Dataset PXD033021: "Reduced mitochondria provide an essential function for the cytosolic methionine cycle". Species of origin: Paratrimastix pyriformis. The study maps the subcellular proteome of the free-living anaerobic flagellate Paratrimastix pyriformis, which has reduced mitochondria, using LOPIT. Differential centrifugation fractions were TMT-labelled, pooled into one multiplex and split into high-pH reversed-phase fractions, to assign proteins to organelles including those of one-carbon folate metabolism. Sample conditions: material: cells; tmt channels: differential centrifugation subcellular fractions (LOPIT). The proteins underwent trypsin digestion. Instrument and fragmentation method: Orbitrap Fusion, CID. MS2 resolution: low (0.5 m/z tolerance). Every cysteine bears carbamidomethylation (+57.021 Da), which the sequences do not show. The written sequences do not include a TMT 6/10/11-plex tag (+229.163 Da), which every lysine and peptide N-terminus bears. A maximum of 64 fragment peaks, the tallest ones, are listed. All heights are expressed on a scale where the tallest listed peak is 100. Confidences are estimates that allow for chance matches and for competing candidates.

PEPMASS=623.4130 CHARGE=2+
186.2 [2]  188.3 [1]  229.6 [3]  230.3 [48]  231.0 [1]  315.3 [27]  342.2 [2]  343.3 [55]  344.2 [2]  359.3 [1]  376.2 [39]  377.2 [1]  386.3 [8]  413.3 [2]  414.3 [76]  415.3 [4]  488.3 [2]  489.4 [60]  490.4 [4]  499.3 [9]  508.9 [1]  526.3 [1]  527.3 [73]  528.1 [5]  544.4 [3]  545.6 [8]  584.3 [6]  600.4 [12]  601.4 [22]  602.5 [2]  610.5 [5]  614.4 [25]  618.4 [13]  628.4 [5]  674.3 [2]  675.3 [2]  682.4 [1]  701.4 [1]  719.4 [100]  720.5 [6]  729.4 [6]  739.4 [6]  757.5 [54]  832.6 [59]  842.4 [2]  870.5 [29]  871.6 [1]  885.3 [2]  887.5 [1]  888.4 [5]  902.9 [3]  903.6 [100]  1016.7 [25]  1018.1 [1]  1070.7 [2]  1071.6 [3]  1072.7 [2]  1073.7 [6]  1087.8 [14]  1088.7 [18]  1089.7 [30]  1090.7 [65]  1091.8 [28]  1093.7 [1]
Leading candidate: LAITELK, near certain, 99%
Calculated monoisotopic mass: 1244.8110 Da
Intensity explained: 73%
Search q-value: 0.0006
Organism: Paratrimastix pyriformis
Order taken from the database: none
Fragment ions: 315.3 [a1], 343.3 [b1], 376.2 [y1], 377.2 [y1 M+1], 386.3 [a2], 414.3 [b2], 415.3 [b2 M+1], 489.4 [y2], 490.4 [y2 M+1], 499.3 [a3], 527.3 [b3], 528.1 [b3 M+1], 600.4 [y3-H2O], 601.4 [y3-NH3], 602.5 [y3-NH3 M+1], 610.5 [b4-H2O], 614.4 [prec-H2O++], 618.4 [y3], 628.4 [b4], 719.4 [y4], 720.5 [y4 M+1], 729.4 [a5], 739.4 [b5-H2O], 757.5 [b5], 832.6 [y5], 870.5 [b6], 871.6 [b6 M+1], 903.6 [y6]